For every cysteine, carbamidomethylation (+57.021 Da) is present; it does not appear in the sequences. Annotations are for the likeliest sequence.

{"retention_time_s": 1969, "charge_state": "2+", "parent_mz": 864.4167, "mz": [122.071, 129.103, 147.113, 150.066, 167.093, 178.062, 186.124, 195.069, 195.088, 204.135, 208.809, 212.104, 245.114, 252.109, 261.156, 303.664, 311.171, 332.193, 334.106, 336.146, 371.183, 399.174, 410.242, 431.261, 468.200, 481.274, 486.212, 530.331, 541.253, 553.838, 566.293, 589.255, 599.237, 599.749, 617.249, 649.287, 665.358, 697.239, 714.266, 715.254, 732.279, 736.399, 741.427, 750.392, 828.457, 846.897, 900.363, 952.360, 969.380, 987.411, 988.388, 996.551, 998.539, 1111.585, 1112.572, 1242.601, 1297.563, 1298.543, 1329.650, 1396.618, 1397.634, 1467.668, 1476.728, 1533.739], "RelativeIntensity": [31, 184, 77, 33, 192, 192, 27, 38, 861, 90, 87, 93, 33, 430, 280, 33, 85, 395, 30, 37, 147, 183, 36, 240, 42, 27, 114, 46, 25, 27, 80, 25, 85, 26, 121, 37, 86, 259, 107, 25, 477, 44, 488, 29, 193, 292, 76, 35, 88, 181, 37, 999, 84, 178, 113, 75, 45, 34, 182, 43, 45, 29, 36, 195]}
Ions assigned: 147.113 is y1 +K, 204.135 is y2 +G, 261.156 is y3 +G, 332.193 is y4 +A, 431.261 is y5 +V, 530.331 is y6 +V, 741.427 is y8 +PN, 828.457 is y9 +S, 996.551 is y11 +PA, 1111.585 is y12 +D, 1329.650 is y14 +SM, 1476.728 is y15 +F, 1533.739 is y16 +G, 195.088 is b2 +GH, 252.109 is b3 +G, 399.174 is b4 +F, 486.212 is b5 +S, 617.249 is b6 +M, 732.279 is b7 +D, 900.363 is b9 +PA, 599.749 is b12++ +SPN, 1297.563 is b13 +V, 649.287 is b13++, 1467.668 is b15 +VA, 129.103 is y1-H2O, 186.124 is y2-H2O, 468.200 is b5-H2O, 599.237 is b6-H2O, 714.266 is b7-H2O, 969.380 is b10-H2O, 167.093 is a2, 371.183 is a4, 589.255 is a6, 212.104 is internal PN, 311.171 is internal PNV, 334.106 is internal SMD, 410.242 is internal PNVV, 481.274 is internal PNVVA, 566.293 is internal PASPNV
Rank 1: GHGFSMDPASPNVVAGGK
Estimated probability: 0.99
Calculated mass: 1726.8097 Da | Error: +5.3 ppm | Share of listed intensity explained: 79% | Order not fixed by the main ion series: G1-H2, P8-A9, P11-N12

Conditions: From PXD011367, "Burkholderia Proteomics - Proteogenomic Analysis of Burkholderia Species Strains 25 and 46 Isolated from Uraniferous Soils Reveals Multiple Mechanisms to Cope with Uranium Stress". The biological material was derived from Burkholderia sp. H5.7(2011). Two Burkholderia strains isolated from uranium-contaminated soil were grown in microcosms with or without uranyl nitrate to study how they cope with uranium stress. Cell proteomes from treated and untreated cultures at day 1, the time of maximum uranium depletion, were compared by label-free shotgun proteomics alongside genome sequencing. Conditions of this sample: strain: SRS-46; genome: SAMN08567954; material: cells; treatment: uranyl nitrate; dose: 1000 µM uranium; time: 1 day; medium: 4 M medium with 0.04% yeast extract. Digestion of the proteins employed trypsin. The instrument was Q Exactive.